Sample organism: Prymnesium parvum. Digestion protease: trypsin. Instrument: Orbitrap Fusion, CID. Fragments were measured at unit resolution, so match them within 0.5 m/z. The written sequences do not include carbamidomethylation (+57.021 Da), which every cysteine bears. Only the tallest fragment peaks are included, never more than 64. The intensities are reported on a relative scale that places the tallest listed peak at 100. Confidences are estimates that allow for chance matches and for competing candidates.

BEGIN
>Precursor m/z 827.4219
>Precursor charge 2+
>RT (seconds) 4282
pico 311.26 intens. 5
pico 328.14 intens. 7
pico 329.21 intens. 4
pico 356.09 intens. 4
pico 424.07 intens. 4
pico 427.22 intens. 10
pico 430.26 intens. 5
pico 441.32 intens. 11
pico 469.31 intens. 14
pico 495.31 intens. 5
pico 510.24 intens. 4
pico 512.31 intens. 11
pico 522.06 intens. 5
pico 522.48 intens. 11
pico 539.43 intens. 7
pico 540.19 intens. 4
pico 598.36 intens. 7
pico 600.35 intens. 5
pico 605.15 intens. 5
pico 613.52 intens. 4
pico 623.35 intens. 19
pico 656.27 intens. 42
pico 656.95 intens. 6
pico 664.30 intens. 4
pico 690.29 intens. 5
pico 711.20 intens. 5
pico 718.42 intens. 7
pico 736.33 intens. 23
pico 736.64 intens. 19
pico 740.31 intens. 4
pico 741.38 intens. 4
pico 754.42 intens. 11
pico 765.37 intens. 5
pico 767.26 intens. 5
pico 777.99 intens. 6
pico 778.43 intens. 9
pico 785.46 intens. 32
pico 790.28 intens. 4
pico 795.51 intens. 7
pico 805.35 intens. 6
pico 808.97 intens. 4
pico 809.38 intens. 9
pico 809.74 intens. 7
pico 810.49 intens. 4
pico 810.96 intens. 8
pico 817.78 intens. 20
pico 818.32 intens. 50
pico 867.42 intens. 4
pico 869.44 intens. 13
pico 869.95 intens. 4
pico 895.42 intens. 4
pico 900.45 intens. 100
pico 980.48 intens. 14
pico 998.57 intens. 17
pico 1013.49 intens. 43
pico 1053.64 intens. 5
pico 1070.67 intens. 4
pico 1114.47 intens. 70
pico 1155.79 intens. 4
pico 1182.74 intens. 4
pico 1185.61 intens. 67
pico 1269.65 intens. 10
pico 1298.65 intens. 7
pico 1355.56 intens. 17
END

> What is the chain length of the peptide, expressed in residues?
Peptide length = 17 residues.

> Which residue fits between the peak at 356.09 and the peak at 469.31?
Difference 113.22, in line with leucine or isoleucine (L/I) (residue mass 113.08).

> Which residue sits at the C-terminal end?
Arginine [R].

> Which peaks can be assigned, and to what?
329.21: y3
430.26: y4
656.27: y6
785.46: y7
900.45: y8
1013.49: y9
1114.47: y10
1185.61: y11
1298.65: y12
1355.56: y13
356.09: b5
469.31: b6
754.42: b9
869.44: b10
998.57: b11
311.26: y3-H2O
623.35: b8-H2O
736.33: b9-H2O
980.48: b11-H2O
328.14: a5
441.32: a6
512.31: a7
818.32: precursor-H2O^2

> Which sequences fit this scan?
IGGAGLATIDEPETGPR
Estimated probability: 0.99